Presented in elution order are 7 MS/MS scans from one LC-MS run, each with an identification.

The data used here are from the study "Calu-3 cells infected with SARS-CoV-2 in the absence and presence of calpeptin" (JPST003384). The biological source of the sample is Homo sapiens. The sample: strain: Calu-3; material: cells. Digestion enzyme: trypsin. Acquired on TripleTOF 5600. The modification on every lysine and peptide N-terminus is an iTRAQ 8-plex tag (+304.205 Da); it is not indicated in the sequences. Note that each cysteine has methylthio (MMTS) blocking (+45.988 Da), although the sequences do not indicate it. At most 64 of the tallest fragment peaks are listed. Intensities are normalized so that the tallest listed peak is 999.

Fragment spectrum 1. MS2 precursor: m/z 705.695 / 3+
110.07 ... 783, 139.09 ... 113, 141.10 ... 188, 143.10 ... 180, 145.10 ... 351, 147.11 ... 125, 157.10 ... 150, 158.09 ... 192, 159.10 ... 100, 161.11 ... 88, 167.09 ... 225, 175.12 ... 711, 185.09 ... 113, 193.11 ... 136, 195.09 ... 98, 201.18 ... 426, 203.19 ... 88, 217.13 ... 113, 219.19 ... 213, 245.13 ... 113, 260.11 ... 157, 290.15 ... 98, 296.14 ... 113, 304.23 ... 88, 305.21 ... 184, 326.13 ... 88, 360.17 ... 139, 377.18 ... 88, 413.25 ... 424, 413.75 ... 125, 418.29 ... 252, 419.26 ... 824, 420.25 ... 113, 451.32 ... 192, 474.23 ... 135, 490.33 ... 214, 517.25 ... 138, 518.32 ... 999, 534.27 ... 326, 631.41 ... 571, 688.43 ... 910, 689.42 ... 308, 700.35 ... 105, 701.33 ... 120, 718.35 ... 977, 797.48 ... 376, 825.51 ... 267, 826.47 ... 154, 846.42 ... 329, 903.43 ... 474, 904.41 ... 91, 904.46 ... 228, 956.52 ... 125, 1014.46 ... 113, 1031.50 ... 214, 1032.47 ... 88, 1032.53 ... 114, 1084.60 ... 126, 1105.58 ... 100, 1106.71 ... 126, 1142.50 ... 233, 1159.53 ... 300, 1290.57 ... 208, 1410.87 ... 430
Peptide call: NVLGHMQQGGAPSPFDR
Chance of being right: 99%
Share of listed intensity explained: 62% | Cleavages seen: 12 of 16 | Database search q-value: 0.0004 | From protein: ATP-dependent 6-phosphofructokinase, platelet type (PFKP, Q01813)
What each peak is:
* 110.07 = immonium H
* 158.09 = y1-NH3
* 175.12 = y1
* 185.09 = internal-PS
* 217.13 = internal-PF-CO
* 245.13 = internal-PF
* 326.13 = internal-GHM
* 413.25 = b5++
* 419.26 = b1
* 490.33 = a2
* 517.25 = y4-NH3
* 518.32 = b2
* 534.27 = y4
* 631.41 = b3
* 688.43 = b4
* 700.35 = y6-H2O
* 701.33 = y6-NH3
* 718.35 = y6
* 846.42 = y8
* 903.43 = y9
* 904.46 = b15-H2O++
* 956.52 = b6
* 1014.46 = y10-NH3
* 1031.50 = y10
* 1084.60 = b7
* 1142.50 = y11-NH3
* 1159.53 = y11
* 1290.57 = y12

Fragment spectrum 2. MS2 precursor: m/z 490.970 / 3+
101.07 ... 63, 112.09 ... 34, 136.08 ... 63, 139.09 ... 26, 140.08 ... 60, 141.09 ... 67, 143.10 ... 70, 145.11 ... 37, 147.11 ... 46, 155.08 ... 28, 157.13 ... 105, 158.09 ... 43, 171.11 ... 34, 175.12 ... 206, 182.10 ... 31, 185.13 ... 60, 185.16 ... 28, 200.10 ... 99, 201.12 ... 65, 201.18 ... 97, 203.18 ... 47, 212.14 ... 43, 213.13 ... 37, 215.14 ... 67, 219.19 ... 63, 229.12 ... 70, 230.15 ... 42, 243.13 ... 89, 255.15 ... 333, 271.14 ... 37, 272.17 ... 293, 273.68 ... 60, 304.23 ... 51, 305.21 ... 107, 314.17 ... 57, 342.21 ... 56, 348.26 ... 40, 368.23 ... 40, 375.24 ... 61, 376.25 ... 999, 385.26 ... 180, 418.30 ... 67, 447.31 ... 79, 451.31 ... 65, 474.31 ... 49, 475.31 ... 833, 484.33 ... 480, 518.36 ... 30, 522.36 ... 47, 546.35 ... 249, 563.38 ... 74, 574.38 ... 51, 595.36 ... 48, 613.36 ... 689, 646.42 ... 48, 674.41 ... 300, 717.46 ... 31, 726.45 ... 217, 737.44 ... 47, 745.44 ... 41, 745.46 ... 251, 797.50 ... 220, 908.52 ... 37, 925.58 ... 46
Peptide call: AVAQALEVIPR
Chance of being right: 99%
Share of listed intensity explained: 79% | Cleavages seen: 10 of 10 | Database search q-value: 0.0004 | From protein: T-complex protein 1 subunit gamma (CCT3, P49368)
What each peak is:
* 101.07 = immonium Q
* 112.09 = immonium R-NH3
* 157.13 = internal-AL-CO
* 158.09 = y1-NH3
* 171.11 = internal-VA
* 175.12 = y1
* 185.13 = internal-AL
* 200.10 = internal-AQ
* 201.12 = internal-EV-CO
* 215.14 = internal-LE-CO
* 229.12 = internal-EV
* 243.13 = internal-LE
* 255.15 = y2-NH3
* 271.14 = internal-AQA
* 272.17 = y2
* 305.21 = intact tag
* 314.17 = internal-ALE
* 348.26 = a1
* 368.23 = y3-NH3
* 376.25 = b1
* 385.26 = y3
* 475.31 = b2
* 484.33 = y4
* 518.36 = a3
* 546.35 = b3
* 595.36 = y5-H2O
* 613.36 = y5
* 674.41 = b4
* 726.45 = y6
* 745.46 = b5
* 797.50 = y7
* 908.52 = y8-NH3

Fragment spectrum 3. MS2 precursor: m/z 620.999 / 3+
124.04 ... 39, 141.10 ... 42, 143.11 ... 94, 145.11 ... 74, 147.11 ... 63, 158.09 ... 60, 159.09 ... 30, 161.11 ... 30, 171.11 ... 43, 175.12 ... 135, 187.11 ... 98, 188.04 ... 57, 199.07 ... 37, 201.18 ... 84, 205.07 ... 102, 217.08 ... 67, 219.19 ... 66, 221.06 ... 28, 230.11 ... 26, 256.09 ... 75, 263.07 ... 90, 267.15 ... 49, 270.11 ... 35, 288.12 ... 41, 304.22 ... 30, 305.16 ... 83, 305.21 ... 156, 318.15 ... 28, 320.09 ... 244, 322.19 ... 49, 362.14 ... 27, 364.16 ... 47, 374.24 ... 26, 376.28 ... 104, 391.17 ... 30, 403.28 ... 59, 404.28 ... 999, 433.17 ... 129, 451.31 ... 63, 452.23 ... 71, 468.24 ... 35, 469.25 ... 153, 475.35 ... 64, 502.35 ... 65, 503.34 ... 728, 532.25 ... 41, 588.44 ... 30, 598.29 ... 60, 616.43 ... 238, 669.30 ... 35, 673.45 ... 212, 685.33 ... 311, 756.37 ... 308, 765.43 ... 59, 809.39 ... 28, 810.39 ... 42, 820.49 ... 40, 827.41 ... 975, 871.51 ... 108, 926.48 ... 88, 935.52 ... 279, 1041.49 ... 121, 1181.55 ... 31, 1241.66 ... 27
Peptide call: VVIGM(+15.99)DVAASEFFR
Chance of being right: 99%
Share of listed intensity explained: 78% | Cleavages seen: 13 of 13 | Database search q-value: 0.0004 | From protein: Alpha-enolase (ENO1, P06733)
What each peak is:
* 158.09 = y1-NH3
* 171.11 = internal-IG
* 175.12 = y1
* 205.07 = internal-GM(+15.99)
* 230.11 = internal-AAS
* 305.16 = y2-NH3
* 305.21 = intact tag
* 318.15 = internal-IGM(+15.99)
* 320.09 = internal-GM(+15.99)D
* 322.19 = y2
* 362.14 = internal-M(+15.99)DV
* 376.28 = a1
* 404.28 = b1
* 433.17 = internal-IGM(+15.99)D
* 452.23 = y3-NH3
* 469.25 = y3
* 475.35 = a2
* 503.34 = b2
* 588.44 = a3
* 598.29 = y4
* 616.43 = b3
* 673.45 = b4
* 685.33 = y5
* 756.37 = y6
* 809.39 = y7-H2O
* 810.39 = y7-NH3
* 820.49 = b5
* 827.41 = y7
* 926.48 = y8
* 935.52 = b6
* 1041.49 = y9
* 1181.55 = y11-CH4SO

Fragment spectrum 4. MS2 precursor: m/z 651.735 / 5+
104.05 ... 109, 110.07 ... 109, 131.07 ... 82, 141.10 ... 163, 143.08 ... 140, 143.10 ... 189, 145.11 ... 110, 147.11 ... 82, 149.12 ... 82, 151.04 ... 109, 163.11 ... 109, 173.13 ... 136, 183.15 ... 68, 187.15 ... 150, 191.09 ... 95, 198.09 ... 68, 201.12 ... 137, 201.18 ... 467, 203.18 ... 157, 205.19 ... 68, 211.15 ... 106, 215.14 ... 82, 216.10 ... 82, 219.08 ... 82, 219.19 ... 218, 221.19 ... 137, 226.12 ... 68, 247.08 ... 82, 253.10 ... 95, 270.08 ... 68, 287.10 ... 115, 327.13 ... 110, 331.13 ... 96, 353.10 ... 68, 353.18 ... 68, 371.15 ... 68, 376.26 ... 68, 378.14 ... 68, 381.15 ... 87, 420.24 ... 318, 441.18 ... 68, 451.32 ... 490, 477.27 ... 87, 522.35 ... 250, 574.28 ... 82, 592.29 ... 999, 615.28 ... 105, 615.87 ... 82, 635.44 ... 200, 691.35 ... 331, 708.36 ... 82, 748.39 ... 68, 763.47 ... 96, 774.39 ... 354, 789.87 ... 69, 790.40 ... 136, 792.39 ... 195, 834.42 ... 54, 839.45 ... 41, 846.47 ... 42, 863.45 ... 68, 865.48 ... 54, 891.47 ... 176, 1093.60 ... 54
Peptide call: DGDVTVTNDGATILSMMDVDHQIAK
Chance of being right: 90%
Share of listed intensity explained: 40% | Cleavages seen: 8 of 24 | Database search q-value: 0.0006 | From protein: T-complex protein 1 subunit epsilon (CCT5, P48643)
What each peak is:
* 104.05 = immonium M
* 110.07 = immonium H
* 215.14 = internal-TI
* 381.15 = internal-DHQ
* 451.32 = y1
* 477.27 = b2
* 522.35 = y2
* 574.28 = b3-H2O
* 592.29 = b3
* 635.44 = y3
* 691.35 = b4
* 774.39 = b5-H2O
* 792.39 = b5
* 891.47 = b6

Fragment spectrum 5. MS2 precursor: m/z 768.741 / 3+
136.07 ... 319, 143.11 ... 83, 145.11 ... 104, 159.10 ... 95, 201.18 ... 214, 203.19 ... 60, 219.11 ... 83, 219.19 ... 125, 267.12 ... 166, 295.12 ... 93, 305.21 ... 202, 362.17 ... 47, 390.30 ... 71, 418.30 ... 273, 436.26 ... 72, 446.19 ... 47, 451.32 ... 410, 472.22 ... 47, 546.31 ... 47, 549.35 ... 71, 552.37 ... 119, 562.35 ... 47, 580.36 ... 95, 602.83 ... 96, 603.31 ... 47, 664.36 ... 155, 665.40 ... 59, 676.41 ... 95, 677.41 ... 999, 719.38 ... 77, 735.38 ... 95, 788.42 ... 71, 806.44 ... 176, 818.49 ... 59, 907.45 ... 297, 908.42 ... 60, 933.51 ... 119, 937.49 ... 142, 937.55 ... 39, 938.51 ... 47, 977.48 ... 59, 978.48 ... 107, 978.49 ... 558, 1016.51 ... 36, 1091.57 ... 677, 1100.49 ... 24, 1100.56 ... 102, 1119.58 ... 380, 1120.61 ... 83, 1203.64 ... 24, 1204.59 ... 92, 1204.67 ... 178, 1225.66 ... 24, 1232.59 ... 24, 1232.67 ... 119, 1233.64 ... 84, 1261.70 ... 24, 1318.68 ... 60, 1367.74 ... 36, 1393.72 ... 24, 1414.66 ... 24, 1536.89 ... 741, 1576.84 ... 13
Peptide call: MIDAGDALIYMEPEK
Chance of being right: 99%
Share of listed intensity explained: 48% | Cleavages seen: 12 of 14 | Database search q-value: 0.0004 | From protein: Leucine--tRNA ligase, cytoplasmic (LARS1, Q9P2J5)
What each peak is:
* 136.07 = immonium Y
* 436.26 = b1
* 451.32 = y1
* 549.35 = b2
* 562.35 = y2-H2O
* 580.36 = y2
* 664.36 = b3
* 677.41 = y3
* 806.44 = y4
* 907.45 = b6
* 937.49 = y5
* 978.49 = b7
* 1091.57 = b8
* 1100.56 = y6
* 1204.67 = b9
* 1367.74 = b10

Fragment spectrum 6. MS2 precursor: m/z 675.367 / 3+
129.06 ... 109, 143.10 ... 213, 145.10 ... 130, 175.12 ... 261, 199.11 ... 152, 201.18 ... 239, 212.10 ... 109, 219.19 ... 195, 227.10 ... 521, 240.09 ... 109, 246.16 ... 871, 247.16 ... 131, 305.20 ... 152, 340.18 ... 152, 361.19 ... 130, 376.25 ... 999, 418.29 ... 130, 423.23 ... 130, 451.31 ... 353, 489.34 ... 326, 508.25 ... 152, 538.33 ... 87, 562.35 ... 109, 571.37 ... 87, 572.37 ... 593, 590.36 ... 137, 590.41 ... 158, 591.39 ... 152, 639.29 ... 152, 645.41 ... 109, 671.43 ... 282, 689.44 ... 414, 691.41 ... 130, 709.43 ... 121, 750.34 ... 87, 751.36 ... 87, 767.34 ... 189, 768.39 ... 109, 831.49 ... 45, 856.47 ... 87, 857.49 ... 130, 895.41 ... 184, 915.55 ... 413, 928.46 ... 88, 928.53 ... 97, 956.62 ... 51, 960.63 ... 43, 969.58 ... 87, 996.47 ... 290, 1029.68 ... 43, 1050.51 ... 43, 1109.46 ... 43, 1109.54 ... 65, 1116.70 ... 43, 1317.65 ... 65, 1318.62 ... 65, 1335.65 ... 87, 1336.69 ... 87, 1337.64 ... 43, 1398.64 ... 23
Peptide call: ALTVPELTQQMFDAR
Chance of being right: 99%
Share of listed intensity explained: 59% | Cleavages seen: 12 of 14 | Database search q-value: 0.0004 | From protein: Tubulin beta-6 chain (TUBB6, Q9BUF5)
What each peak is:
* 175.12 = y1
* 227.10 = internal-PE
* 246.16 = y2
* 361.19 = y3
* 376.25 = b1
* 489.34 = b2
* 508.25 = y4
* 572.37 = b3-H2O
* 639.29 = y5
* 671.43 = b4-H2O
* 689.44 = b4
* 750.34 = y6-NH3
* 767.34 = y6
* 768.39 = y13++
* 895.41 = y7
* 915.55 = b6
* 996.47 = y8
* 1109.54 = y9
* 1317.65 = y11-H2O
* 1318.62 = y11-NH3
* 1335.65 = y11

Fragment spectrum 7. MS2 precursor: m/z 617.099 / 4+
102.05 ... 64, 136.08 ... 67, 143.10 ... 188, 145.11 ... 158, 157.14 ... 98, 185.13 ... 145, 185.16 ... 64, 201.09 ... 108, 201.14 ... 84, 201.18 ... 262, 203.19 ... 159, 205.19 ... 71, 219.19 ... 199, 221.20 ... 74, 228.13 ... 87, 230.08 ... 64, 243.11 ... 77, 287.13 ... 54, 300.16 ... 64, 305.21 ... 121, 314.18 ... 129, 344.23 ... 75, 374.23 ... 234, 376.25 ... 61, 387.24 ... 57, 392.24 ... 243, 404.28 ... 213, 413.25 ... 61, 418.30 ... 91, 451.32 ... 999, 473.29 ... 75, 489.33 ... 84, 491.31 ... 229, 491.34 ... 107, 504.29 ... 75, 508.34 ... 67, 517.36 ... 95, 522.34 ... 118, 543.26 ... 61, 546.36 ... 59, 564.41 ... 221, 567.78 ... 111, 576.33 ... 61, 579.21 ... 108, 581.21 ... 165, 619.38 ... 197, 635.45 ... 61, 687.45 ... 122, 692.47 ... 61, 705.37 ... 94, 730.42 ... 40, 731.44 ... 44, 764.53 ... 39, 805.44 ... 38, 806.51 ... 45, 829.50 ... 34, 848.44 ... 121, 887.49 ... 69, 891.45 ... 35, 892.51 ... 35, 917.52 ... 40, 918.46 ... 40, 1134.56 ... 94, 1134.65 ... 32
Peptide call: SVQNDSQAIAEVLNQLK
Chance of being right: 99%
Share of listed intensity explained: 34% | Cleavages seen: 9 of 16 | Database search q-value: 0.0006 | From protein: Desmoplakin (DSP, P15924)
What each peak is:
* 305.21 = intact tag
* 392.24 = b1
* 451.32 = y1
* 473.29 = b2-H2O
* 491.31 = b2
* 564.41 = y2
* 619.38 = b3
* 692.47 = y3
* 806.51 = y4
* 848.44 = b5
* 918.46 = b6-NH3
* 1134.56 = b8